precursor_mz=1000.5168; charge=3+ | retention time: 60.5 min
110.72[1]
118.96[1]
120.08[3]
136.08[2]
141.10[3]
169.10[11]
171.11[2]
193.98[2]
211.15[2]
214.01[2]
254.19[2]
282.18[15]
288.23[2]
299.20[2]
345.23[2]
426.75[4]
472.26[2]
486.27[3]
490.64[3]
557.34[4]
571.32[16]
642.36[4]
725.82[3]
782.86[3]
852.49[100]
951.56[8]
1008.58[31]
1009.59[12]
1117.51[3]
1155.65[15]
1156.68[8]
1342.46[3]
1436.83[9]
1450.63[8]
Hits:
#1 AVLEDNSSSVDFADLPALFGVPLAPEGIR, probable
PTMs: none
Monoisotopic mass: 2998.5288 Da
Share of listed intensity explained: 81%
Bond coverage: 11 of 28
Observed mass: 2998.529 Da
Ions assigned:
852.49 y8
1008.58 y10
571.32 y5
282.18 LPA internal
1155.65 y11
169.10 PA internal
1436.83 y14
1450.63 b14
951.56 y9
642.36 y6
426.75 y8^2
120.08 imm. F
141.10 PA-CO internal
1117.51 b11
345.23 y3
211.15 LP internal
171.11 b2

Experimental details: The sample was prepared from Homo sapiens. Enzyme used for proteolysis: trypsin. Precursors were fragmented using HCD.